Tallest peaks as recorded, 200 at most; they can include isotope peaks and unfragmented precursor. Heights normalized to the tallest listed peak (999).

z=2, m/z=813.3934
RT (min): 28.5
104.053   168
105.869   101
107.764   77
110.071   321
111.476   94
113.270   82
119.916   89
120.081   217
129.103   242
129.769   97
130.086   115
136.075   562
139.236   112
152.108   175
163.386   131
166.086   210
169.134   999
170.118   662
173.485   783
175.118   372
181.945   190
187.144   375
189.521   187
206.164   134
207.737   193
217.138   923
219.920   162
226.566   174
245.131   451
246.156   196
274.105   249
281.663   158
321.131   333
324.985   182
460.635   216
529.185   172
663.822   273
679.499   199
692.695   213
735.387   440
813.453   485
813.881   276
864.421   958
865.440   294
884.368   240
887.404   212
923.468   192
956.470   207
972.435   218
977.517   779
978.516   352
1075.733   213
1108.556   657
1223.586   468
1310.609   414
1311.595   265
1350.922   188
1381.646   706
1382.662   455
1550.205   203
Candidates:
- LMASDMIESC[Carbamidomethyl]VK[hydroxyisobutyryl]R (probable)
Mods: carbamidomethylation on C10 and hydroxyisobutyrylation on K12; Formula: C66H116N18O23S3; Calculated monoisotopic mass: 1624.7623 Da; Error: +6.1 ppm; Intensity explained: 37%; Bond coverage: 8 of 12; Taxon: Mus musculus; Order taken from the database: L1-M2, S9-K12
Marked peaks: y1+ 175.118, y5+ 735.387, y6+ 864.421, y7+ 977.517, y8+ 1108.556, y9+ 1223.586, y10+ 1310.609, y11+ 1381.646, b2+ 245.131, a2+ 217.138, int ASD 274.105, M immonium 104.053, y7+ iso1 978.516

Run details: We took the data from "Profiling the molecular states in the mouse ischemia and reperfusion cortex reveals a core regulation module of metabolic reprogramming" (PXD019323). The sample derives from Mus musculus. Proteolytic enzyme: trypsin. Spectra were recorded on Q Exactive Plus using HCD fragmentation.